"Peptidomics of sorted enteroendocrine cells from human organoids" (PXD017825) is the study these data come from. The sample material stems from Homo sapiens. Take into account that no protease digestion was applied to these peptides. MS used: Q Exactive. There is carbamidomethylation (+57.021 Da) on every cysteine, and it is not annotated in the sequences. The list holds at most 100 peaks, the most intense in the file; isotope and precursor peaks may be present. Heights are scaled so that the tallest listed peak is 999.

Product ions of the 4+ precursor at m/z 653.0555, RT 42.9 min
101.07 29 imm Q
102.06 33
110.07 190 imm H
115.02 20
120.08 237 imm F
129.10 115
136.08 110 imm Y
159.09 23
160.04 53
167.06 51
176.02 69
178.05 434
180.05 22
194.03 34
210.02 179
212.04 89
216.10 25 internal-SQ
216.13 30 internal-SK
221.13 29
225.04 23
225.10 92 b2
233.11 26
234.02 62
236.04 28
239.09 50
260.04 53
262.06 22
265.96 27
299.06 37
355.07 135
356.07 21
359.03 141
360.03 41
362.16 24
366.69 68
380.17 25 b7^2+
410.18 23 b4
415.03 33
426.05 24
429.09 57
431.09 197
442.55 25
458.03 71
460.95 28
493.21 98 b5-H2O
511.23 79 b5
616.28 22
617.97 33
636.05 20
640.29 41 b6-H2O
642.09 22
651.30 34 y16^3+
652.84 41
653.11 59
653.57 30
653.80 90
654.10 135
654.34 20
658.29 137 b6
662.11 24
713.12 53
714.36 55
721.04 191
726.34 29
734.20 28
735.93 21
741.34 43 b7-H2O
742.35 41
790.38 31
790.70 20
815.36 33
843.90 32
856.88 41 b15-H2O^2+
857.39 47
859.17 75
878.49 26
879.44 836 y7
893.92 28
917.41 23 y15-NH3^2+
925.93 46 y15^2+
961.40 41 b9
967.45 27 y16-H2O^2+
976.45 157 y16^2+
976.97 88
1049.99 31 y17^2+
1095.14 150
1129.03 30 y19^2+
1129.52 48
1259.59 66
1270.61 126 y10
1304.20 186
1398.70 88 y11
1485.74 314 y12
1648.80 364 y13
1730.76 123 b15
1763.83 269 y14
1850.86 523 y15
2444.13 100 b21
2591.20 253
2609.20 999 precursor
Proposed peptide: HSQGTFTSDYSKYLDSRRAQDF [99%]
Precursor error: -0.5 ppm
Protein's organism: Homo sapiens
Residues whose order the peaks leave open: H1-S2, Y13-D15, S16-D21